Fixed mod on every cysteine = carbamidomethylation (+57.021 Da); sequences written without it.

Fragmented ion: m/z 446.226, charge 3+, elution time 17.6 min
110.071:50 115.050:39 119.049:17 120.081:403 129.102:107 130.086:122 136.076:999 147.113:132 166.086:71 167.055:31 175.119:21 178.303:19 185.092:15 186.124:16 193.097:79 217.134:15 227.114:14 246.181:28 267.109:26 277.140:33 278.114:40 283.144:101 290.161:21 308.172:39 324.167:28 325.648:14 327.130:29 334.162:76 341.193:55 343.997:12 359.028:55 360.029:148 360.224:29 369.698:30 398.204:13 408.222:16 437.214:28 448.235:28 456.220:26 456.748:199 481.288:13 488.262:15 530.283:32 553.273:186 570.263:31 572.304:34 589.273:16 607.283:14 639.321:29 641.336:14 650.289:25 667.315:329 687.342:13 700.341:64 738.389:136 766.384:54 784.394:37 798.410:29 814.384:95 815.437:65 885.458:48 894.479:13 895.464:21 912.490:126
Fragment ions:
  147.113 y1
  246.181 y2
  360.224 y3
  572.304 y5
  815.437 y7
  408.222 y7++
  912.490 y8
  456.748 y8++
  530.283 y9++
  115.050 b2
  278.114 b3
  129.102 y1-H2O
  130.086 y1-NH3
  798.410 y7-NH3
  894.479 y8-H2O
  895.464 y8-NH3
  448.235 y8-NH3++
  185.092 int. PS
  327.130 int. PDN
  341.193 int. PSR
  456.220 int. SRPD
  488.262 int. FPSR
  553.273 int. PSRPD
  667.315 int. PSRPDN
  120.081 Imm-F
  136.076 Imm-Y
Peptide: GGYFPSRPDNVK
Match confidence: firm
Molecular formula: C60H89N17O18
Calculated monoisotopic mass: 1335.6571 Da
Intensity explained: 67%
Observed mass: 1335.656 Da

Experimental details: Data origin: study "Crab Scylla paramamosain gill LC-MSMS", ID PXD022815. Sample: Scylla paramamosain. Label-free proteomics of mud crab gills to study responses to low (5 ppt) and high (33 ppt) salinity compared with 25 ppt control, after 6 hours and 10 days of exposure. Three individuals per group were sampled. Digest: trypsin. Mass spectrometer Orbitrap Fusion Lumos, fragmentation HCD.